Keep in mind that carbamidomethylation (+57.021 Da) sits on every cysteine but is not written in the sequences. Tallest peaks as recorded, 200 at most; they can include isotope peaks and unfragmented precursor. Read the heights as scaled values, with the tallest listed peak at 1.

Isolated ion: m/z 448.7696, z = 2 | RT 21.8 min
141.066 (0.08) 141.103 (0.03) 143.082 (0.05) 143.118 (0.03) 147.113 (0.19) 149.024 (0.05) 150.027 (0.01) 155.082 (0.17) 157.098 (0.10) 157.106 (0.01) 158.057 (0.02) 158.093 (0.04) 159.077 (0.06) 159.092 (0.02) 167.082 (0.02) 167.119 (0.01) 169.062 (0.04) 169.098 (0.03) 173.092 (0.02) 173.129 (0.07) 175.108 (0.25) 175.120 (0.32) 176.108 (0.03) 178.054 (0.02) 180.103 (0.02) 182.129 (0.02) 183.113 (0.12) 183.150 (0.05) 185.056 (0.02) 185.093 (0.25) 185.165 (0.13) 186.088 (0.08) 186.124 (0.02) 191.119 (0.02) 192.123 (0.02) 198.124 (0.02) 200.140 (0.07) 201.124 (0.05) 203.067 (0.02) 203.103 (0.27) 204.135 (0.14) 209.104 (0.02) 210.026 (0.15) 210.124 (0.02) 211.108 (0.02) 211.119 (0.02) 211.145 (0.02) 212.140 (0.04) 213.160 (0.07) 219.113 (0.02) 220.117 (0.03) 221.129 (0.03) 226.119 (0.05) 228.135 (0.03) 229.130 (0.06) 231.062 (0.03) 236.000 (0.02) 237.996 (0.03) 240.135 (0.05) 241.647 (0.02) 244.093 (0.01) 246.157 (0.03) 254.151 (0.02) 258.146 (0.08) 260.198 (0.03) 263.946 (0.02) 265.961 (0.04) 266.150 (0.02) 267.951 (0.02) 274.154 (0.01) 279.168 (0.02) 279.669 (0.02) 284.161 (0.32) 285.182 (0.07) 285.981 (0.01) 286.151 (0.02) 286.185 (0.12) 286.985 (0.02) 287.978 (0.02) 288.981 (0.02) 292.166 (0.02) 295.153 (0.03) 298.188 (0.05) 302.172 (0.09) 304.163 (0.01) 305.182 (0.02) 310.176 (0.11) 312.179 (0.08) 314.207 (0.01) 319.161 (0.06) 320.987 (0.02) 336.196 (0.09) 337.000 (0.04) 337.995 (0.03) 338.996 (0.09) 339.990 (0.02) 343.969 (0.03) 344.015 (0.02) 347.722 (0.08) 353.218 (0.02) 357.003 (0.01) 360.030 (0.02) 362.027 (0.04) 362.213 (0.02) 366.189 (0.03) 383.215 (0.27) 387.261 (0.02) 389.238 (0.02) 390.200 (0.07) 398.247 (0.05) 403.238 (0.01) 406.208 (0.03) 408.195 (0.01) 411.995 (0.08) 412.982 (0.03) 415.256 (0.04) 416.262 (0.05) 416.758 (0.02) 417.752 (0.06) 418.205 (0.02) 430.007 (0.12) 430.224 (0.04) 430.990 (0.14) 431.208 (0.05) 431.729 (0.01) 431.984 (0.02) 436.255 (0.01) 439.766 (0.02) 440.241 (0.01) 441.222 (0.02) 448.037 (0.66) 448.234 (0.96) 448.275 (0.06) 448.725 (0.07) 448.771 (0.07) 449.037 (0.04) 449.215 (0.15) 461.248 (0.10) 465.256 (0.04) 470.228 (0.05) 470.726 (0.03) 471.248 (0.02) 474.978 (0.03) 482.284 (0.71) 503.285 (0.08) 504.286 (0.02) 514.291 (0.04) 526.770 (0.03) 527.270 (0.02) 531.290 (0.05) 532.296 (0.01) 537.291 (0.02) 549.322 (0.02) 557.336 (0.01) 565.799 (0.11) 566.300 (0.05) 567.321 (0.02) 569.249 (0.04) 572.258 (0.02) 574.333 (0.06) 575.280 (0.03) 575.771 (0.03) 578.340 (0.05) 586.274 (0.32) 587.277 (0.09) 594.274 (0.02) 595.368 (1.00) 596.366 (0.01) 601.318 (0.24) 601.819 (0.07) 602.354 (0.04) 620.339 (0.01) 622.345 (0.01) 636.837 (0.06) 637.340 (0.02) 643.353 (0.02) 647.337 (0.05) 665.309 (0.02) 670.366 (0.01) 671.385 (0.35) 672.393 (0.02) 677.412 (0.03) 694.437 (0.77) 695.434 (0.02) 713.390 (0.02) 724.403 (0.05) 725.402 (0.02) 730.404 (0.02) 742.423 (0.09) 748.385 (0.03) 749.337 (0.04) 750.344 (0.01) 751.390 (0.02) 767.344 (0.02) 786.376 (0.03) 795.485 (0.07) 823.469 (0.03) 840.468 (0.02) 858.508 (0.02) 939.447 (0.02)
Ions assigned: y(1) +R at 175.120; y(2) +H at 312.179; y(3) +A at 383.215; y(4) +V at 482.284; y(4)²⁺ at 241.647; y(5) +I at 595.368; y(5)²⁺ at 298.188; y(6) +V at 694.437; y(6)²⁺ at 347.722; y(7) +T at 795.485; y(7)²⁺ at 398.247; b(2) +TT at 203.103; b(3) +V at 302.172; b(4) +I at 415.256; y(1)-NH3 at 158.093; y(2)-NH3 at 295.153; y(3)-NH3 at 366.189; y(4)-NH3 at 465.256; y(5)-NH3 at 578.340; y(6)-NH3 at 677.412; y(7)-H2O²⁺ at 389.238; b(2)-H2O at 185.093; b(3)-H2O at 284.161; a(2) at 175.108; a(4) at 387.261; precursor-H2O²⁺ at 439.766; precursor²⁺ at 448.771; int. TV-CO at 173.129; int. TV-H2O at 183.113; int. VI-CO at 185.165; int. TV at 201.124; int. AH at 209.104; int. VI at 213.160; int. TVI at 314.207; y(6)+i at 695.434
Assignment: TTVIVAHR
Confidence in the match: 99%
Intensity explained: 38%; Backbone bonds with an ion: 7 of 7; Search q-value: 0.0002; Neutral mass: 895.525 Da; Residues whose order the peaks leave open: none

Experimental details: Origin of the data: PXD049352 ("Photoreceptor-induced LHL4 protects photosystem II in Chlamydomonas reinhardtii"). The specimen is from Chlamydomonas reinhardtii. Protease used: trypsin. Which instrument? Orbitrap Exploris 480.